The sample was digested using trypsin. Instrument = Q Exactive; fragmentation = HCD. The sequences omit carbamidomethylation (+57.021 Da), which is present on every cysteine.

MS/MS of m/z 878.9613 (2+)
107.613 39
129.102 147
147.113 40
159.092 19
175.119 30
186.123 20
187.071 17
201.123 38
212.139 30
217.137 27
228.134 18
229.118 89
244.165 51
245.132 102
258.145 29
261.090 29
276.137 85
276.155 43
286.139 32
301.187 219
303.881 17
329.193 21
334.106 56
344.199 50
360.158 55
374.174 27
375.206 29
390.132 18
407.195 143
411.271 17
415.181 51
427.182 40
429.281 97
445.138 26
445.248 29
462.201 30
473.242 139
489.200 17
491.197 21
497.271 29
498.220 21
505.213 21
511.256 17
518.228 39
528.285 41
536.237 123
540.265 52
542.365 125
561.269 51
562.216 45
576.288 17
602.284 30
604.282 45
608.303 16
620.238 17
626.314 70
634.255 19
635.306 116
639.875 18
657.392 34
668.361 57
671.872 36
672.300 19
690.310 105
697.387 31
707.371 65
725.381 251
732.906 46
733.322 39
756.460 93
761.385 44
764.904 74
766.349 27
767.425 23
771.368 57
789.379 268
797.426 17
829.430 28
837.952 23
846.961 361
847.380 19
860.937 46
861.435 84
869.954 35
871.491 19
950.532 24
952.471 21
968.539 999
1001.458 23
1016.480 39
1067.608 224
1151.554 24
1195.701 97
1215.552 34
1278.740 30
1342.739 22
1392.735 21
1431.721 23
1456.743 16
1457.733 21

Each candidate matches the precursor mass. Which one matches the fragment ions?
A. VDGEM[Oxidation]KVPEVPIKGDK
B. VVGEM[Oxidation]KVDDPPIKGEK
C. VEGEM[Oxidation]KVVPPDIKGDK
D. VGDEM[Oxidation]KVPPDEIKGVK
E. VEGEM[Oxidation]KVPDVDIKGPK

E - VEGEM[Oxidation]KVPDVDIKGPK.

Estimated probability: 99%
Fragment annotation:
| m/z | ion |
|---|---|
| 147.113 | y1+ |
| 244.165 | y2+ |
| 301.187 | y3+ |
| 429.281 | y4+ |
| 542.365 | y5+ |
| 657.392 | y6+ |
| 756.460 | y7+ |
| 871.491 | y8+ |
| 968.539 | y9+ |
| 1067.608 | y10+ |
| 1195.701 | y11+ |
| 1342.739 | y12+ |
| 671.872 | y12++ |
| 764.904 | y14++ |
| 829.430 | y15++ |
| 229.118 | b2+ |
| 286.139 | b3+ |
| 415.181 | b4+ |
| 562.216 | b5+ |
| 690.310 | b6+ |
| 789.379 | b7+ |
| 1001.458 | b9+ |
| 1215.552 | b11+ |
| 1456.743 | b13+ |
| 129.102 | y1-H2O+ |
| 411.271 | y4-H2O+ |
| 950.532 | y9-H2O+ |
| 1278.740 | y12-CH4SO+ |
| 639.875 | y12-CH4SO++ |
| 732.906 | y14-CH4SO++ |
| 797.426 | y15-CH4SO++ |
| 498.220 | b5-CH4SO+ |
| 626.314 | b6-CH4SO+ |
| 672.300 | b6-H2O+ |
| 725.381 | b7-CH4SO+ |
| 771.368 | b7-H2O+ |
| 1151.554 | b11-CH4SO+ |
| 1392.735 | b13-CH4SO+ |
| 201.123 | a2+ |
| 258.145 | a3+ |
| 761.385 | a7+ |
| 846.961 | p-CH4SO++ |
| 869.954 | p-H2O++ |
| 186.123 | int KG |
| 187.071 | int EG |
| 276.137 | int M[Oxidation]K |
| 334.106 | int GEM[Oxidation] |
| 375.206 | int M[Oxidation]KV |
| 427.182 | int PDVD |
| 462.201 | int GEM[Oxidation]K |
| 540.265 | int PDVDI |
| 668.361 | int PDVDIK |